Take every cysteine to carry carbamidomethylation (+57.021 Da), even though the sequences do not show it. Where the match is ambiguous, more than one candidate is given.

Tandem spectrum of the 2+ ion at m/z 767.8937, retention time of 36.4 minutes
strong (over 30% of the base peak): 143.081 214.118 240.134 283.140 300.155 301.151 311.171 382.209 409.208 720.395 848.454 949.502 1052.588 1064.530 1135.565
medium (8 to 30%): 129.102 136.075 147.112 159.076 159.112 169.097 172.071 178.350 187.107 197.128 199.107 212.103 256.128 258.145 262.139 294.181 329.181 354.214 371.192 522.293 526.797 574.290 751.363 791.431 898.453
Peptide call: AAASVADTGAPTIFDK [confident]
Modified residues: none; Chemical formula: C67H107N17O24; Mass error: +3.5 ppm; Matched intensity: 69%; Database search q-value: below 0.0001; Measured neutral mass: 1533.773 Da
Fragment ions:
147.11 y1 +K
262.14 y2 +D
409.21 y3 +F
522.29 y4 +I
720.40 y6 +PT
791.43 y7 +A
848.45 y8 +G
949.50 y9 +T
1064.53 y10 +D
1135.57 y11 +A
143.08 b2 +AA
214.12 b3 +A
301.15 b4 +S
129.10 y1-H2O
283.14 b4-H2O
382.21 b5-H2O
159.08 internal-AS
159.11 internal-SV-CO
169.10 internal-AP
187.11 internal-SV
199.11 internal-PT
240.13 internal-ASV-H2O
258.15 internal-ASV
329.18 internal-AASV
574.29 internal-PTIFD

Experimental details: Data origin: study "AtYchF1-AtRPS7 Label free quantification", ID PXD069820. This one is from Arabidopsis thaliana. Sample conditions: material: whole seedlings; time: 11 days old. The protease here was trypsin. Mass spectrometer: Orbitrap Fusion Lumos. Fragmentation method: HCD.